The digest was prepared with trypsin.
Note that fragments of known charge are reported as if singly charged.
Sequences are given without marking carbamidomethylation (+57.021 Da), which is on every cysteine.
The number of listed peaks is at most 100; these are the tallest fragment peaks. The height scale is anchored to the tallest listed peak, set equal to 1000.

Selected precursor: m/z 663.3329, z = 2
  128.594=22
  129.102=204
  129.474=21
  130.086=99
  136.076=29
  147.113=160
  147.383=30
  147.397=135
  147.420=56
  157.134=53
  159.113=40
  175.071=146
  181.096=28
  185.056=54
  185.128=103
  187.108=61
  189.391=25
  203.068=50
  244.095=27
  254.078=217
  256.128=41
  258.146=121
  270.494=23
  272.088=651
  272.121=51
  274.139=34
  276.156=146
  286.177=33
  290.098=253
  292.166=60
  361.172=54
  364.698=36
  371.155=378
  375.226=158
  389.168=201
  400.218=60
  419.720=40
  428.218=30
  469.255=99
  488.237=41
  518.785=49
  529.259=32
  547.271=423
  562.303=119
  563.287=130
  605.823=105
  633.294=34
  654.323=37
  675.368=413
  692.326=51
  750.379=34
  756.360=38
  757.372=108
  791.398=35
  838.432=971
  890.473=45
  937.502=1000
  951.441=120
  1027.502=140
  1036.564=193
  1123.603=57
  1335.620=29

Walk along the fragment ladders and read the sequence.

The precursor ion (m/z 663.3329, charge 2+) has a neutral mass of 1324.651 Da.

y series read C-terminus first; origin at water plus a proton (19.018):
y1 147.113: +128.095 = K
y2 276.156: +129.043 = E
y3 375.226: +99.070 = V
y5 547.271: +172.045 = a gap consistent with D + G
y6 675.368: +128.097 = K
y7 838.432: +163.064 = Y
y8 937.502: +99.070 = V
y9 1036.564: +99.062 = V
y10 1123.603: +87.039 = S
Final y -> MH+: 202.06 = a gap consistent with D + S

The b-ion series, read from the N-terminus, with a start of 1.007 (one proton):
b2 203.068: +202.061 = a gap consistent with A + M, or D + S
b3 290.098: +87.030 = S
b4 389.168: +99.070 = V
b5 488.237: +99.069 = V
b? 951.441: +463.204 = a gap that this step does not resolve
End of the b ladder to MH+ - H2O: 356.21 = a gap that this step does not resolve

Sequence with mass gaps: [202.061]SVVYK[172.045]VEK.

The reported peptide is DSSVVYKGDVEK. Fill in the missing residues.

DS weighs 202.059, for the gap of 202.061.
GD weighs 172.048, for the gap of 172.045.
Peptide mass: 1324.651 Da (calculated).

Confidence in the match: almost certain, 99%
Assigned peaks: 129.102 y1-H2O+, 130.086 y1-NH3+, 136.076 immonium Y, 147.113 y1+, 159.113 int SV-CO, 175.071 a2+, 185.056 b2-H2O+, 187.108 int SV, 203.068 b2+, 256.128 int SSV-H2O, 258.146 y2-H2O+, 272.088 b3-H2O+, 274.139 int SSV, 276.156 y2+, 286.177 int SVV, 290.098 b3+, 292.166 int YK, 361.172 a4+, 371.155 b4-H2O+, 375.226 y3+, 389.168 b4+, 400.218 int KGDV, 419.720 y7++, 469.255 y8++, 488.237 b5+, 518.785 y9++, 529.259 y5-H2O+, 547.271 y5+, 562.303 y10++, 605.823 y11++, 633.294 b6-H2O+, 654.323 parent-H2O++, 675.368 y6+, 838.432 y7+, 937.502 y8+, 951.441 b9+, 1036.564 y9+, 1123.603 y10+